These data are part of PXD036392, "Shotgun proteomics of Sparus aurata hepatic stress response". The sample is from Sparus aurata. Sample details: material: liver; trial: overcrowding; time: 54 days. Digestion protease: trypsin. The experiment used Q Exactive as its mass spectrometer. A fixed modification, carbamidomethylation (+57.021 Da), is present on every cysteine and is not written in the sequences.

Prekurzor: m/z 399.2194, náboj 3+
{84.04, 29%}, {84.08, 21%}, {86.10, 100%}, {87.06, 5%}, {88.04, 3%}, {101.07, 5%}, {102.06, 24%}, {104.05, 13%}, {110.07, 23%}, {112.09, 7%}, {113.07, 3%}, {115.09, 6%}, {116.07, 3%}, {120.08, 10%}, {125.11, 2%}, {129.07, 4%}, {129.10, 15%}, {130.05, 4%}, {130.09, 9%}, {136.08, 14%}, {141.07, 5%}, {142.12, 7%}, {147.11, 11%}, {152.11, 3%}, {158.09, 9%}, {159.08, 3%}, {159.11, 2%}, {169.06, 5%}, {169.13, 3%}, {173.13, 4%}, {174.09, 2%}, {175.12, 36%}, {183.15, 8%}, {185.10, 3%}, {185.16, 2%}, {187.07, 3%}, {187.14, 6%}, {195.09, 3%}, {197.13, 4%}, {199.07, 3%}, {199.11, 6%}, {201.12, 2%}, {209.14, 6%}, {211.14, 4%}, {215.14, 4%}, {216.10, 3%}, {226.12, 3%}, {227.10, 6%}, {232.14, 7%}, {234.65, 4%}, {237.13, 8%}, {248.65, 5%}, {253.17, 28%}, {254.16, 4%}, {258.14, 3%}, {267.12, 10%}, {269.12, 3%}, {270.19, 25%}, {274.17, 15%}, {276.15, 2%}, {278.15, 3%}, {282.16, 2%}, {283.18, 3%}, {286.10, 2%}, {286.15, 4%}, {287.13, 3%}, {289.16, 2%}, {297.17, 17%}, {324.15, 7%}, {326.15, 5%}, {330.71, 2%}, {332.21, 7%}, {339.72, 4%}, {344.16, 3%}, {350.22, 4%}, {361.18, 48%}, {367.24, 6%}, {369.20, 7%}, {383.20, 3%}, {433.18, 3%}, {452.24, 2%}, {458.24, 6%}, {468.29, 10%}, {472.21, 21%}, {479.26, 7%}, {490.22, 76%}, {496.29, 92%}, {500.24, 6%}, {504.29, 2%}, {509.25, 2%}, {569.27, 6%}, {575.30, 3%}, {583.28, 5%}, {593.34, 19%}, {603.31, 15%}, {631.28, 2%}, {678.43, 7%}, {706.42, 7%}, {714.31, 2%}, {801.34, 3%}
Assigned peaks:
175.12 → y(1) +R
361.18 → y(3) +GE
490.22 → y(4) +E
603.31 → y(5) +L
270.19 → b(2) +IR
367.24 → b(3) +P
496.29 → b(4) +E
248.65 → b(4)++
593.34 → b(5) +P
297.17 → b(5)++
706.42 → b(6) +L
158.09 → y(1)-NH3
286.15 → y(2)-H2O
287.13 → y(2)-NH3
344.16 → y(3)-NH3
472.21 → y(4)-H2O
253.17 → b(2)-NH3
350.22 → b(3)-NH3
479.26 → b(4)-NH3
468.29 → a(4)
678.43 → a(6)
159.08 → internal EG-CO
169.06 → internal EG-H2O
183.15 → internal PL-CO
187.07 → internal EG
199.11 → internal PE-CO
211.14 → internal PL
227.10 → internal PE
254.16 → internal RP
324.15 → internal PEP
383.20 → internal RPE
84.04 → immonium E-H2O
86.10 → immonium L/I
102.06 → immonium E
112.09 → immonium R-NH3
First choice: IRPEPLEGER - confident
Mods: none; Molecular formula: C51H86N16O17; Error: +0.6 ppm; Intensity explained: 65%; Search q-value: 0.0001; Source protein: Acyl-coenzyme A thioesterase 11 (ACOT11, A0A671XTH7); Position in protein: 355-364; Organism: Sparus aurata; Observed mass: 1194.636 Da; Order not shown by the fragments: I1-R2, G8-E9